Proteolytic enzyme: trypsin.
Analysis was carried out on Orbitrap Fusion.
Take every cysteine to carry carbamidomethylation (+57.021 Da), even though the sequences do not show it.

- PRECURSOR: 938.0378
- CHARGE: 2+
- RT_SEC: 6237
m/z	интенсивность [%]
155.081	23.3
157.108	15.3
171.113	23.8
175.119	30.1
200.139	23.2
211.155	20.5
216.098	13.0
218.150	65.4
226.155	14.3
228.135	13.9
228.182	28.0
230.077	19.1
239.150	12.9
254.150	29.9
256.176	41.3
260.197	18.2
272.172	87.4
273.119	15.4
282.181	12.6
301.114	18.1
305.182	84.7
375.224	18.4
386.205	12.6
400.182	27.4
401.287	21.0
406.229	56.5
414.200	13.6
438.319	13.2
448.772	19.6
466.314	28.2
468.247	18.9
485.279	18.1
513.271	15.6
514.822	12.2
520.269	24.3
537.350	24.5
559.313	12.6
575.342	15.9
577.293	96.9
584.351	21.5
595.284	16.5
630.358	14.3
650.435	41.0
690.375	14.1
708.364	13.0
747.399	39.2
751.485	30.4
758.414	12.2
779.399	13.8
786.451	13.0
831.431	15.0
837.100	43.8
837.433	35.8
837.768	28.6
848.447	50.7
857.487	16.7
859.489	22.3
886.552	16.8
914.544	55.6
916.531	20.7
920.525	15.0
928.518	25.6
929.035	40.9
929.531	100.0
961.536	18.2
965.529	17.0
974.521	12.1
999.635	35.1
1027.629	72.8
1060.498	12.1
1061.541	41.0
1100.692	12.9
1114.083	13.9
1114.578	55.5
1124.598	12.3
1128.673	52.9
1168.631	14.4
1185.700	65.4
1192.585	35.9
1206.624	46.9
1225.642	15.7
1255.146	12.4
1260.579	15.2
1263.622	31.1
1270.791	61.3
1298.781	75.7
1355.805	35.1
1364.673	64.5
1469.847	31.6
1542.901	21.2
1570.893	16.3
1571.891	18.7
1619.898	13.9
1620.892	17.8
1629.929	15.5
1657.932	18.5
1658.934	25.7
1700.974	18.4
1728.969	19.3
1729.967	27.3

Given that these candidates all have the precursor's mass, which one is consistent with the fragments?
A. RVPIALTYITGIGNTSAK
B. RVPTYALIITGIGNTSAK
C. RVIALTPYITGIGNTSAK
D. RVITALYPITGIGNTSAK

Candidate A: RVPIALTYITGIGNTSAK. Matched b and y ions stand at 27 for A, 21 for B, 23 for C and 21 for D.

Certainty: near certain
Interpreted peaks: 218.150 is y2 | 305.182 is y3 | 406.229 is y4 | 520.269 is y5 | 577.293 is y6 | 690.375 is y7 | 747.399 is y8 | 848.447 is y9 | 961.536 is y10 | 1124.598 is y11 | 1225.642 is y12 | 1619.898 is y16 | 256.176 is b2 | 466.314 is b4 | 537.350 is b5 | 650.435 is b6 | 751.485 is b7 | 914.544 is b8 | 1027.629 is b9 | 1128.673 is b10 | 1185.700 is b11 | 1298.781 is b12 | 1355.805 is b13 | 1469.847 is b14 | 1570.893 is b15 | 1657.932 is b16 | 1728.969 is b17 | 200.139 is y2-H2O | 239.150 is b2-NH3 | 584.351 is b11-H2O++ | 228.182 is a2 | 438.319 is a4 | 886.552 is a8 | 999.635 is a9 | 1270.791 is a12 | 1542.901 is a15 | 1629.929 is a16 | 1700.974 is a17 | 929.035 is prec-H2O++ | 929.531 is prec-NH3++ | 216.098 is int. NT | 228.135 is int. GIG | 273.119 is int. GNT | 282.181 is int. PIA | 386.205 is int. IGNT | 1571.891 is b15 isotope | 1620.892 is y16 isotope | 1658.934 is b16 isotope | 1729.967 is b17 isotope
Probable second peptide in the scan: VADNITAMSDGNLTVDLK [z=2] - 171.113 is b2 | 260.197 is y2 | 375.224 is y3 | 400.182 is b4 | 575.342 is y5 | 859.489 is y8 | 974.521 is y9 | 1061.541 is y10 | 1192.585 is y11 | 1263.622 is y12 | 1364.673 is y13